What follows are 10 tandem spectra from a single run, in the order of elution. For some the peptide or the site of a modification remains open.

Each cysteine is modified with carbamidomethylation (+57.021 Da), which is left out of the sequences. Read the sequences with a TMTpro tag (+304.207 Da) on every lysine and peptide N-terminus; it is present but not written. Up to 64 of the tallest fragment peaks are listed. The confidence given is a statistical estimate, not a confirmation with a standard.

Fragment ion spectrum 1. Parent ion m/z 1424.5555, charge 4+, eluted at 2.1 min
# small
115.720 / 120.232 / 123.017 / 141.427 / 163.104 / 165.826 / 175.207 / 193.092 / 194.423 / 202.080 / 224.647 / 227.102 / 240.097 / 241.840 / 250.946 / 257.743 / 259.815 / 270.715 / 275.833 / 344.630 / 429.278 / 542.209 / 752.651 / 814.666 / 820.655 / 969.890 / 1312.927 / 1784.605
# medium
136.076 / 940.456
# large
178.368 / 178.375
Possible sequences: no reliable match

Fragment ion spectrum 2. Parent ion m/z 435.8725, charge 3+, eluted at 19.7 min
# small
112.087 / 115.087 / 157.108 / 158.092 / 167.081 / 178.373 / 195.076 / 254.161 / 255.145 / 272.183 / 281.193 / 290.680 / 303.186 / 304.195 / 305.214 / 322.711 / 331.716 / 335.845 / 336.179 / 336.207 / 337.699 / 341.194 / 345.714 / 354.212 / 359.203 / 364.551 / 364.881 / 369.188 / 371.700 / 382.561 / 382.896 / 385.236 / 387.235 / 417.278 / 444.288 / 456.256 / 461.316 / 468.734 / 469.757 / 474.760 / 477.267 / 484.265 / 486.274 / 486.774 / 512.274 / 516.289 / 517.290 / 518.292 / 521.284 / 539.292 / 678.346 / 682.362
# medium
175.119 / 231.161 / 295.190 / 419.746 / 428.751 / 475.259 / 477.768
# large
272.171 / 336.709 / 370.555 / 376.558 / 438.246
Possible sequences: {"RQT[+79.9663]PS[+79.9663]PR": 0.90}
Mods: phosphorylation on T3 and phosphorylation on S5
Elemental formula: C42[13C]7H87N15[15N]2O20P2
Calculated mass: 1304.5964 Da
Mass error: -0.6 ppm
Interpreted peaks:
y1: 175.119
y2: 272.171
b1: 461.316
b1^2: 231.161
b2^2: 295.190
y1-H2O: 157.108
y1-NH3: 158.092
y2-H2O: 254.161
y2-NH3: 255.145
y3-H3PO4: 341.194
y4-H3PO4: 438.246
b3-H3PO4^2: 336.709
b4-H3PO4^2: 385.236
b5-H3PO4^2: 468.734
immonium R-NH3: 112.087
whole tag: 305.214

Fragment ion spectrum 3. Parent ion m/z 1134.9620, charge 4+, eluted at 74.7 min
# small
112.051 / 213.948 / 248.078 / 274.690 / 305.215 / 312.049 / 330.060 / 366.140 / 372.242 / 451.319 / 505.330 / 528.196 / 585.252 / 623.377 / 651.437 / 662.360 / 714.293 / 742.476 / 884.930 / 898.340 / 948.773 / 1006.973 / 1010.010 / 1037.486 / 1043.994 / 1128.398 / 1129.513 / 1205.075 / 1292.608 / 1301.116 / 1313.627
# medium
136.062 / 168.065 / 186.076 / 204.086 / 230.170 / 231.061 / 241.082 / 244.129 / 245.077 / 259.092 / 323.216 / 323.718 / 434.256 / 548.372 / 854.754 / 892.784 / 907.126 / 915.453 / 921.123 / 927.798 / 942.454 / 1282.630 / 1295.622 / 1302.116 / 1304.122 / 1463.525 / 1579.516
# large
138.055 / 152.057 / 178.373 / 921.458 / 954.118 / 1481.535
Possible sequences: unassigned

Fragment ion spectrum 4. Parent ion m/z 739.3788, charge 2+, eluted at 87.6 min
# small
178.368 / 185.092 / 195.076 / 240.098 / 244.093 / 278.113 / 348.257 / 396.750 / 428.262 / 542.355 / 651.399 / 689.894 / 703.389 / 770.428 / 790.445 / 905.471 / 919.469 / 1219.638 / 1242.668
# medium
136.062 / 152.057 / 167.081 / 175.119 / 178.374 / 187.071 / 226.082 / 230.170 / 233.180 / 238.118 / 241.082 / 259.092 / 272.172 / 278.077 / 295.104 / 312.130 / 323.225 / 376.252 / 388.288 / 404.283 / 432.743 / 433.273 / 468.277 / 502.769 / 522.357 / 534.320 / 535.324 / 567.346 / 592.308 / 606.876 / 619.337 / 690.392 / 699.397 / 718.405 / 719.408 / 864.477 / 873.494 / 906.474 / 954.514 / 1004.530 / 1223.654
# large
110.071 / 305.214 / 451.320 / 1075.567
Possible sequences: unknown

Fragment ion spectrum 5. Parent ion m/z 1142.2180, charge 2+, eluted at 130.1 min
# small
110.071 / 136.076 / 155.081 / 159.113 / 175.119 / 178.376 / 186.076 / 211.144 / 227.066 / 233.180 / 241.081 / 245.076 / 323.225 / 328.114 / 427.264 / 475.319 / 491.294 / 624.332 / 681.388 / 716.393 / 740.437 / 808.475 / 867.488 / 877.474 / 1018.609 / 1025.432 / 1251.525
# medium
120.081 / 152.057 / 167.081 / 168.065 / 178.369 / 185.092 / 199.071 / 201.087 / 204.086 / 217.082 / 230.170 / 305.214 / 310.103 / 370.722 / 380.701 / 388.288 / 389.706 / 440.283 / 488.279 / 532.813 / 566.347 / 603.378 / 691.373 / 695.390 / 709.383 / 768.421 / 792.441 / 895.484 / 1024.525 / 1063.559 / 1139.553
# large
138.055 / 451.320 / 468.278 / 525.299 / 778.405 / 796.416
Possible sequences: none found

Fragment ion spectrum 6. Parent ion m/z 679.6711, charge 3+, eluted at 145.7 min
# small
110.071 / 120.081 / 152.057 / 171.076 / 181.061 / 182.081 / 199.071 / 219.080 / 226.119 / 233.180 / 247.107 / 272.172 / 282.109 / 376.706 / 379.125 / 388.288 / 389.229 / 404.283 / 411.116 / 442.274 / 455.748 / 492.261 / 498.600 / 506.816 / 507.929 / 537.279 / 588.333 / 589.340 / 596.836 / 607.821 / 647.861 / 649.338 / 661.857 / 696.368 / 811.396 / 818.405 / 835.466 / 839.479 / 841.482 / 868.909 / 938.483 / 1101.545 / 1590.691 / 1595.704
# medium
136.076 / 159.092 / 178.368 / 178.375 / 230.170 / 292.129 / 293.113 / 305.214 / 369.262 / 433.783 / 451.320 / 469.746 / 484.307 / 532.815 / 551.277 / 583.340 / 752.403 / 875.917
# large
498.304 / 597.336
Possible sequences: no reliable match

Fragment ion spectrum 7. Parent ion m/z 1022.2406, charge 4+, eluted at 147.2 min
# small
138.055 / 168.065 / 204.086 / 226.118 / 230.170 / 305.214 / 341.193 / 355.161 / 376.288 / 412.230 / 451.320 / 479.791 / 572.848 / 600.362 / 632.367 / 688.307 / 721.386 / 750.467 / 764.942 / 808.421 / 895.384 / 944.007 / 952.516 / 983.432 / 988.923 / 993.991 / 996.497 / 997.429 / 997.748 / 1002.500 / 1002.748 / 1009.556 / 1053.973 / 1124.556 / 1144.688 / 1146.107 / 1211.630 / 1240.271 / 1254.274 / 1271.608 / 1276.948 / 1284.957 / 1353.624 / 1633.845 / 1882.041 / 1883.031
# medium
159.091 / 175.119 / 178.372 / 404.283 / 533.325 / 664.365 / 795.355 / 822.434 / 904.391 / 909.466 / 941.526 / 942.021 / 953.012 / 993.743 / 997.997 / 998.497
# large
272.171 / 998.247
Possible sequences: unassigned

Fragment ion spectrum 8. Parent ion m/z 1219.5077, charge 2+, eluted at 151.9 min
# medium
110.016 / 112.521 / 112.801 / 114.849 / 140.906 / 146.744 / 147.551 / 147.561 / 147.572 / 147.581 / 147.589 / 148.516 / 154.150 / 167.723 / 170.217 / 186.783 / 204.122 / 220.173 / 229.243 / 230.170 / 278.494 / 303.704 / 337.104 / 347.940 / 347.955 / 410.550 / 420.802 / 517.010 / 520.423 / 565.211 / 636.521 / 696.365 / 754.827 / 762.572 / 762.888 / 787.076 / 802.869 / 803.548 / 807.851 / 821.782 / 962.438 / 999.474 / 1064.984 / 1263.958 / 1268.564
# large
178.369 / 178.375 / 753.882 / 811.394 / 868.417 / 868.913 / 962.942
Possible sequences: not identified

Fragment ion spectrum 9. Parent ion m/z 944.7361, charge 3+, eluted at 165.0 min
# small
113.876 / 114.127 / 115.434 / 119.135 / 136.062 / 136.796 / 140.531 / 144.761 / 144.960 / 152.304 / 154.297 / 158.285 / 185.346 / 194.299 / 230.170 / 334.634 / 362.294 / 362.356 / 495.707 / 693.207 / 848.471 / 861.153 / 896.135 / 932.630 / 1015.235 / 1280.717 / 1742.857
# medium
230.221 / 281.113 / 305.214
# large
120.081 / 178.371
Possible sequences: unassigned

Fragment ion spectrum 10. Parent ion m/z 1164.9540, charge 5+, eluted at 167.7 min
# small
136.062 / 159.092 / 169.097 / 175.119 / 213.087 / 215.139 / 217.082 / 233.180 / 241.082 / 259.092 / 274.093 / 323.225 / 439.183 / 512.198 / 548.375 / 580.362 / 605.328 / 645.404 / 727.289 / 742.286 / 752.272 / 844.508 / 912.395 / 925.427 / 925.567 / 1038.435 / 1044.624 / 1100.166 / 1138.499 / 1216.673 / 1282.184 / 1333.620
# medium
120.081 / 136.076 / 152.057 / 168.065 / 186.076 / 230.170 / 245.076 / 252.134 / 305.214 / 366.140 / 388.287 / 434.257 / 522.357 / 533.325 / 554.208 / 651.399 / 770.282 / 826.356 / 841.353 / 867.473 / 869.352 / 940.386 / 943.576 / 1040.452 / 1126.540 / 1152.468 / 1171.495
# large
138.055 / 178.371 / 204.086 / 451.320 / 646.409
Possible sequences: not identified

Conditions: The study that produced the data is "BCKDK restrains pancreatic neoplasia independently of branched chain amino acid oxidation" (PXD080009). Sample organism: Mus musculus. Pancreas ground under liquid nitrogen, lysed with SDC, S-trap tryptic digestion, TMTpro 16-plex labelling, Fe-NTA phosphopeptide enrichment, nanoLC Orbitrap Fusion Lumos with FAIMS, DDA hrMS2. Sample conditions: material: pancreas tissue; extract: phosphopeptide enrichment (Fe-NTA). Protease for the digest: trypsin. The peptide ions were fragmented by HCD; the mass spectrometer was Orbitrap Fusion Lumos.